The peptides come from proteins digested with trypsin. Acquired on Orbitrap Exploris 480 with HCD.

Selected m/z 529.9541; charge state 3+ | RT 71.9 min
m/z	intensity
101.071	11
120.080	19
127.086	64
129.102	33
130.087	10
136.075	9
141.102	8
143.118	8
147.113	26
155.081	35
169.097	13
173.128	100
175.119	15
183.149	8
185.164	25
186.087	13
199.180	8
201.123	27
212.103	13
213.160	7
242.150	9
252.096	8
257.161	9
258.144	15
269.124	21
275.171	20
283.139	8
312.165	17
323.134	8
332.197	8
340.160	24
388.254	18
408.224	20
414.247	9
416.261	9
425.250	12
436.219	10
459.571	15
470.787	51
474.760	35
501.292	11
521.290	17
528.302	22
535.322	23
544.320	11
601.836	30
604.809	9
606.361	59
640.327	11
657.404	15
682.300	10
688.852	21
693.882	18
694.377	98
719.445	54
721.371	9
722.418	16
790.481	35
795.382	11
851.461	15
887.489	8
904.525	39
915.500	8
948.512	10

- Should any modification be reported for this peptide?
  Yes, the peptide has deamidation on N6.

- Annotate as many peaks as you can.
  [(175.119, "y1"), (414.247, "y8^2+"), (470.787, "y9^2+"), (528.302, "y10^2+"), (601.836, "y11^2+"), (694.377, "y13^2+"), (201.123, "b2"), (258.144, "b3"), (173.128, "a2"), (242.150, "internal-GIA"), (101.071, "Q immonium"), (120.080, "F immonium")]

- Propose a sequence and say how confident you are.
  #1 SIGQFN(deam)LSGIAPARR [99%]

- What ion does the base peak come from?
  At m/z 173.128: a2, corresponding to the first 2 residues (SI), charge 1+, minus CO.

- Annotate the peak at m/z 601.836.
  The annotation at m/z 601.836 is y11^2+, which stands for the last 11 residues (FNLSGIAPARR), charge 2+.